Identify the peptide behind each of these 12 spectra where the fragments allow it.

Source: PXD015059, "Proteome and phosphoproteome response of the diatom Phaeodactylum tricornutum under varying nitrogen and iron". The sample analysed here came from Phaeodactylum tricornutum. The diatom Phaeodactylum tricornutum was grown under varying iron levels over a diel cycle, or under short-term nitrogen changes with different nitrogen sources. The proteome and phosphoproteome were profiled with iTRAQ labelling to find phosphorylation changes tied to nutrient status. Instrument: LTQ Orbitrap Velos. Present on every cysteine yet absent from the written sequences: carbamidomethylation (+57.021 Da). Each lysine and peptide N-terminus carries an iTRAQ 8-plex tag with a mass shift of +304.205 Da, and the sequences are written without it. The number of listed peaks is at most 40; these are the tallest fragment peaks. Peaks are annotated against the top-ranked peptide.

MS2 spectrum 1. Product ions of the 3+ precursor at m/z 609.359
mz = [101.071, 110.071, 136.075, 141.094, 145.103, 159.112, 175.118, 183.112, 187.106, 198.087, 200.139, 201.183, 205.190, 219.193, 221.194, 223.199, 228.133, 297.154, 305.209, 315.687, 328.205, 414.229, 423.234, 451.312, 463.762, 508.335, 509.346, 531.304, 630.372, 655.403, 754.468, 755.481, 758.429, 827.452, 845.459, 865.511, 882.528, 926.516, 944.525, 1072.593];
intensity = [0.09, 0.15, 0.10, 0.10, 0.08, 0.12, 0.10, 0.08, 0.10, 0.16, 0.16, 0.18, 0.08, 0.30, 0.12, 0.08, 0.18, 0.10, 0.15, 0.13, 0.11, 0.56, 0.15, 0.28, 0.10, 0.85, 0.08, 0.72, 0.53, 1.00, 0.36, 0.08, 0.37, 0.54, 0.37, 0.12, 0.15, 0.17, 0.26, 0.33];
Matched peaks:
y3	655.403
y2	508.335
b2	531.304
internal VQSV	414.229
b5-H2O	827.452
b3	630.372
b5	845.459
b4	758.429
y4	754.468
b7	1072.593
y1	451.312
b6	944.525
internal VQ	228.133
b6-H2O	926.516
internal VQ-CO	200.139
tag ion	305.209
y5	882.528
internal SV-CO	159.112
y3++	328.205
internal SV	187.106
imm. Q	101.071
y2 isotope	509.346
y4 isotope	755.481
Sequence: PEVQSVQVFGK, probability 99%
Bonds covered: 9 of 10

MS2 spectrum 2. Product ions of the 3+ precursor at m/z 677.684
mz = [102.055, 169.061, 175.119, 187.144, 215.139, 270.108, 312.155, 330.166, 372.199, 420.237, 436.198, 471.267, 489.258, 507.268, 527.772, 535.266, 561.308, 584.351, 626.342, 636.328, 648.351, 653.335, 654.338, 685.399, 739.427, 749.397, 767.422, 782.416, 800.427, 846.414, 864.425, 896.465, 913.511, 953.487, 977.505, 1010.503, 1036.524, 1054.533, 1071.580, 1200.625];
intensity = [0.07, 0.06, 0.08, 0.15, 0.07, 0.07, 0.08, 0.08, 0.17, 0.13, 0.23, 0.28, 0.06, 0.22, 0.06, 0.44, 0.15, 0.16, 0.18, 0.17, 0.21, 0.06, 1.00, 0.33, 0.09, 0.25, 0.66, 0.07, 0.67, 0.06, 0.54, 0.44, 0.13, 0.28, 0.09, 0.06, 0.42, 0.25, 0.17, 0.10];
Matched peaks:
b3	654.338
y7-CH4SO	800.427
b4	767.422
y7	864.425
b5	896.465
y4	535.266
b7-H2O	1036.524
y6-CH4SO	685.399
b6	953.487
y4-CH4SO	471.267
b7	1054.533
y6	749.397
y3	436.198
b2	507.268
y5	648.351
a3	626.342
y3-CH4SO	372.199
b3-H2O	636.328
y10-CH4SO	1071.580
y5-CH4SO	584.351
internal TI-CO	187.144
b1	420.237
y8-CH4SO	913.511
y11-CH4SO	1200.625
y8	977.505
a4	739.427
internal TID-H2O	312.155
internal TID	330.166
y1	175.119
imm. E	102.055
internal TI	215.139
y7-H2O	846.414
y8++	489.258
Sequence: DSFIEGTIDTLVNM(+15.99)R, probability 99%
Bonds covered: 13 of 14

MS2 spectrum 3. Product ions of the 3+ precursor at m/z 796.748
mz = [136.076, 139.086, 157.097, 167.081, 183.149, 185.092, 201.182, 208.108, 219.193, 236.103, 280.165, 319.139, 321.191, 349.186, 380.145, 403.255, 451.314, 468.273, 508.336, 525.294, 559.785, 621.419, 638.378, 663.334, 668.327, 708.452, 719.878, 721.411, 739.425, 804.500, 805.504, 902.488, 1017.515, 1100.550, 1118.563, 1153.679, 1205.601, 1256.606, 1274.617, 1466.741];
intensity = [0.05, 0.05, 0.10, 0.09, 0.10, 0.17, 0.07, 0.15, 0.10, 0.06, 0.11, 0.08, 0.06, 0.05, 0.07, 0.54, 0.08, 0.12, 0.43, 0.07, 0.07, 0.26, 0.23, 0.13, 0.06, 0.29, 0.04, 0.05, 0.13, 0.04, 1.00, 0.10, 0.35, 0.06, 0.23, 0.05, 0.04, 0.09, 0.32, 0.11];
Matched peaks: none
Sequence: unknown

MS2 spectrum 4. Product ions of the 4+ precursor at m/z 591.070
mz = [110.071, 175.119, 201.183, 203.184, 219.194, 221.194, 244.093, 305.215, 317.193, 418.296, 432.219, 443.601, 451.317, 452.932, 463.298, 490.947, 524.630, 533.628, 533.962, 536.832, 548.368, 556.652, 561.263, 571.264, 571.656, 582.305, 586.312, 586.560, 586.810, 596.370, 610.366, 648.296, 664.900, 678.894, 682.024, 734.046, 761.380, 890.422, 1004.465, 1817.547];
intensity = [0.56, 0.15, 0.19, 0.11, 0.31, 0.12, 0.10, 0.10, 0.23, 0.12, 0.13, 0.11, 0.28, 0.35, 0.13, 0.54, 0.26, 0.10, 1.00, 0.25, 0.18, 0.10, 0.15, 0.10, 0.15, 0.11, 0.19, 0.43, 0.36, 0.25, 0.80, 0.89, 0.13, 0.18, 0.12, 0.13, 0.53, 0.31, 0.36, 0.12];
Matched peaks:
b8+++	533.962
y6	648.296
b5++	610.366
imm. H	110.071
b7+++	490.947
y7	761.380
precursor-NH3++++	586.560
y9	1004.465
precursor-NH3++++ isotope	586.810
b6+++	452.932
y8	890.422
b4++	536.832
y3	317.193
precursor-H2O++++	586.312
b6++	678.894
b9+++	571.656
y5	561.263
y1	175.119
y4	432.219
b3++	463.298
b12+++	682.024
y10++	571.264
internal NE	244.093
tag ion	305.215
Sequence: KTSFFHNELSEDAAR isolated at M+1, probability 99%
Bonds covered: 11 of 14

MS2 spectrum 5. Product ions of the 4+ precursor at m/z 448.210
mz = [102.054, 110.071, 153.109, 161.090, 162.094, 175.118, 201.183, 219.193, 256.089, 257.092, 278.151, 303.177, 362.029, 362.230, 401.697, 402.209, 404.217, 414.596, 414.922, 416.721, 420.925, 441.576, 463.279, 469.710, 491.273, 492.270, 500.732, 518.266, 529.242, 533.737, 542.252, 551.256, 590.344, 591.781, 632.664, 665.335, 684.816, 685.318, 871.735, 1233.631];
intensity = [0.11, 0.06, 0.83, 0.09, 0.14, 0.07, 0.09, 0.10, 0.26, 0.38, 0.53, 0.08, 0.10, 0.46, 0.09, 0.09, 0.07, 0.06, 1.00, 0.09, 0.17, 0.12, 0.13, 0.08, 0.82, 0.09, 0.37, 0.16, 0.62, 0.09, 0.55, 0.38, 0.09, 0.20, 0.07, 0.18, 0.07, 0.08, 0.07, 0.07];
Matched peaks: none
Sequence: unknown

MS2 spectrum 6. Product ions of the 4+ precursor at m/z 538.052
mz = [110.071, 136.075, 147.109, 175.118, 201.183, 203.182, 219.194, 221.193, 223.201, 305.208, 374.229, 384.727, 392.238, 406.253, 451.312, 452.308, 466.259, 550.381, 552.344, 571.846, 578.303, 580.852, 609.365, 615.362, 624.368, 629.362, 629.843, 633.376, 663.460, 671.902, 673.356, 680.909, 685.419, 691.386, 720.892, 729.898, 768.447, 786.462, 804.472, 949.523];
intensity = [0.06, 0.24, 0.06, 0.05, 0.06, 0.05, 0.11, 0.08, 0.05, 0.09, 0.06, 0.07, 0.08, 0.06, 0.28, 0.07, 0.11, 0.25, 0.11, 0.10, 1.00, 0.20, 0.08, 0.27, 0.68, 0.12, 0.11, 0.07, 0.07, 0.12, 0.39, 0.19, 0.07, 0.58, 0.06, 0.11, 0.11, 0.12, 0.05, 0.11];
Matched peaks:
b3	578.303
y9-H3PO4++	624.368
b4	691.386
y9++	673.356
y8-H3PO4++	580.852
y10-H3PO4++	680.909
y8++	629.843
y7-H3PO4++	552.344
y10++	729.898
tag ion	305.208
y10-H2O++	720.892
b1	406.253
y1	175.118
b5	804.472
Sequence: TGDILSGSS(+79.97)LKNIR, probability 55%; TGDILSGS(+79.97)SLKNIR, probability 40%
Positional isomers that this scan does not fully resolve.

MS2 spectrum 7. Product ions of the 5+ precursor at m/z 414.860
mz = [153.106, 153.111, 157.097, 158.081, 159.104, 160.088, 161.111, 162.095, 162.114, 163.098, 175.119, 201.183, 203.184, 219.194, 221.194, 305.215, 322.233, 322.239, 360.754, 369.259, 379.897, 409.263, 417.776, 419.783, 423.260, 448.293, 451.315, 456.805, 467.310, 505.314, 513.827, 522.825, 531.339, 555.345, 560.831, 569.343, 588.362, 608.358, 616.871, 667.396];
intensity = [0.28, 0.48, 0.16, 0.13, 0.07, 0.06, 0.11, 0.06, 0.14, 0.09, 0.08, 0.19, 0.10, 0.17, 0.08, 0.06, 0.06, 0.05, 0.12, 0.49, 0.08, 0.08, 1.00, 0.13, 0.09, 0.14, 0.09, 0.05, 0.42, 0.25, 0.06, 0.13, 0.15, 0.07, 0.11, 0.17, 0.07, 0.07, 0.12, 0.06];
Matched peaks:
y4++	417.776
b1++	369.259
y5++	467.310
b4++	505.314
b5++	569.343
y6++	531.339
b3++	448.293
y6-NH3++	522.825
b2++	419.783
y3++	360.754
y8++	616.871
b5-NH3++	560.831
y1	175.119
y4-NH3++	409.263
y8-NH3++	608.358
y7++	588.362
tag ion	305.215
y9++	667.396
Sequence: KTGNQVNLKR, probability 99%
Bonds covered: 8 of 9

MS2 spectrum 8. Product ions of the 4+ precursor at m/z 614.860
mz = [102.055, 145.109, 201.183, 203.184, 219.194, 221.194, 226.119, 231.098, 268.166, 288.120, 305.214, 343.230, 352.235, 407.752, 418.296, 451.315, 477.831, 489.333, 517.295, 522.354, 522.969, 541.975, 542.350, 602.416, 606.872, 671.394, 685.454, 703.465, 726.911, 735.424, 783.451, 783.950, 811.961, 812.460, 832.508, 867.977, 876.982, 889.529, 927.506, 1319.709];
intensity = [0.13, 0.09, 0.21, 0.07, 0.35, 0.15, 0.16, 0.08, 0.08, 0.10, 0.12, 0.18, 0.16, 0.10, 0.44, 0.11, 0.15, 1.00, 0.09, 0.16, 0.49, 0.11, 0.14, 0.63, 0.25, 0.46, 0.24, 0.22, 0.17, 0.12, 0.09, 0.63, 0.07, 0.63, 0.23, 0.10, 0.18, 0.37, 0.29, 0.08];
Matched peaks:
b2	489.333
y9++	812.460
y8++	783.950
b3	602.416
y8+++	522.969
y6++	671.394
b1	418.296
b6	889.529
y11++	927.506
y5++	606.872
b4-H2O	685.454
b5	832.508
b4	703.465
y10++	876.982
y7-NH3++	726.911
y2	522.354
internal PQ	226.119
y3++	477.831
y4++	542.350
imm. E	102.055
y7++	735.424
tag ion	305.214
y9+++	541.975
y10-H2O++	867.977
internal TEG	288.120
internal TE	231.098
Sequence: IAITEGPQEEEKKA isolated at M+1, probability 99%
Bonds covered: 12 of 13

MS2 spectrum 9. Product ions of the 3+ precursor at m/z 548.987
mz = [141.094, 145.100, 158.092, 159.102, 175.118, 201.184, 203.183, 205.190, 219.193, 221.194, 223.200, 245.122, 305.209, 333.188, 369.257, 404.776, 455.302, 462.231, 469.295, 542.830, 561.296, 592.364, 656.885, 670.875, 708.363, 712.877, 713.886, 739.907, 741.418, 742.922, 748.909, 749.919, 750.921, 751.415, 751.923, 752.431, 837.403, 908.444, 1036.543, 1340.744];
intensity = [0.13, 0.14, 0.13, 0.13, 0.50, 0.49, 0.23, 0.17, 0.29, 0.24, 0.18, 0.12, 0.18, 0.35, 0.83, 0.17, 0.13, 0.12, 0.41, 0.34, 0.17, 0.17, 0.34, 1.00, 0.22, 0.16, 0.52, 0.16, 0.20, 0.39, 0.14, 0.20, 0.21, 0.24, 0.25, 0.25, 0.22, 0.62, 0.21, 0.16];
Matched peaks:
b1++	369.257
y8	908.444
y1	175.118
b3++	469.295
y3	333.188
b6++	656.885
b4++	542.830
y6	708.363
y7	837.403
tag ion	305.209
b5++	592.364
y5	561.296
b2++	404.776
y1-NH3	158.092
y4	462.231
y2-NH3	245.122
Sequence: KAEFVEASR, probability 99%
Bonds covered: 7 of 8

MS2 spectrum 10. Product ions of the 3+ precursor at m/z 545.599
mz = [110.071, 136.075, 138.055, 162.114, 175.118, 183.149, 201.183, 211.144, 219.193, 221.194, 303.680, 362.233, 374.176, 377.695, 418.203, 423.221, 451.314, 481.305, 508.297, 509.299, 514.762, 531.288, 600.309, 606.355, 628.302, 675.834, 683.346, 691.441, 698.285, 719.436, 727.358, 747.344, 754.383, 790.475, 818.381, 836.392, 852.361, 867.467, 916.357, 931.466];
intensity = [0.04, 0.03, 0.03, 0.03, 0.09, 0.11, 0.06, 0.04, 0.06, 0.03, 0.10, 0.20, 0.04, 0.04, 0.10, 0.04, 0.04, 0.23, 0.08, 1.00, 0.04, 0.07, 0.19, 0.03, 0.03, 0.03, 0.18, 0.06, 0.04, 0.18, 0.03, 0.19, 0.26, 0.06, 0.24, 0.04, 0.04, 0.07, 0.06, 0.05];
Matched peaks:
b2	509.299
y7-H3PO4	818.381
a2	481.305
b1	362.233
y6-H3PO4	747.344
y5-H3PO4	600.309
b4	719.436
internal PL-CO	183.149
y3	418.203
y1	175.118
y4	531.288
b5	790.475
y7	916.357
a4	691.441
y8-H3PO4	931.466
y9-H3PO4++	514.762
y6-H3PO4++	374.176
internal PL	211.144
y5	698.285
y7-CH4SO	852.361
b3	606.355
Sequence: GFPLAM(+15.99)S(+79.97)LNER, probability 99%
Bonds covered: 9 of 10

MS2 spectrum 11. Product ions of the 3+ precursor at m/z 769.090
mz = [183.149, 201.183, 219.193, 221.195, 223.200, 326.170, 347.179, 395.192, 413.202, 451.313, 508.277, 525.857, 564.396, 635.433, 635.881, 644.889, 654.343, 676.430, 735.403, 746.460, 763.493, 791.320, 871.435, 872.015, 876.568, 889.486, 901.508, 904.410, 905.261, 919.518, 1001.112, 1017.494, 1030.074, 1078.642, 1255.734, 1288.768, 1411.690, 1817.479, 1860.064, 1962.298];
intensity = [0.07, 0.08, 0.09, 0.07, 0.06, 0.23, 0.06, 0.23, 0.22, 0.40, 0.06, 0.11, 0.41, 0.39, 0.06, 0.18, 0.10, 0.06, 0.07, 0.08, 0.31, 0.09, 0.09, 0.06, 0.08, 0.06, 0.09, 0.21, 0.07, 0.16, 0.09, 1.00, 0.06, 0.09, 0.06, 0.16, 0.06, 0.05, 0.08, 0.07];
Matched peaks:
b6	1017.494
y2	564.396
y1	451.313
y3	635.433
y4	763.493
internal PLD	326.170
internal PLDS	413.202
b5	904.410
y9++	644.889
b6-H3PO4	919.518
y9	1288.768
internal PLDSLQ	654.343
b4	791.320
y7	1078.642
y4-NH3	746.460
y5	876.568
y9-H2O++	635.881
b10-H2O	1411.690
Sequence: AS(+79.97)TM(+15.99)LLPLDSLQALK, probability 65%; AST(+79.97)M(+15.99)LLPLDSLQALK, probability 30%
Positional isomers that this scan does not fully resolve.

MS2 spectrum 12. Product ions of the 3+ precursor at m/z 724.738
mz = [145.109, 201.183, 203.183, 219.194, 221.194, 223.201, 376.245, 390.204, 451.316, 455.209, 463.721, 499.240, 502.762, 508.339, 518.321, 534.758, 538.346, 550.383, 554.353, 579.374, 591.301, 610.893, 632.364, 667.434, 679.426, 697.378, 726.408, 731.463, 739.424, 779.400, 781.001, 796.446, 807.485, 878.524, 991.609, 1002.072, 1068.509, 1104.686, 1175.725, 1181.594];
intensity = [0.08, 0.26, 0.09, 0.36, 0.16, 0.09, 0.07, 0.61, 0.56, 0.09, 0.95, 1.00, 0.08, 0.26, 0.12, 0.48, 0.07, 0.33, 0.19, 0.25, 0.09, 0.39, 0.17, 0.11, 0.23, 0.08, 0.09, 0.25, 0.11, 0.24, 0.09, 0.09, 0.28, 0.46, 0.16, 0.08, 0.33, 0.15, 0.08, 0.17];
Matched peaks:
y1	451.316
y5	878.524
b8	1068.509
y2	550.383
y4	807.485
b5	779.400
y3	679.426
b4	632.364
b9	1181.594
y6	991.609
y7	1104.686
b3	518.321
y8	1175.725
b1	376.245
Sequence: AAANM(+15.99)M(+15.99)AALLAQEVK, probability 99%
Bonds covered: 12 of 14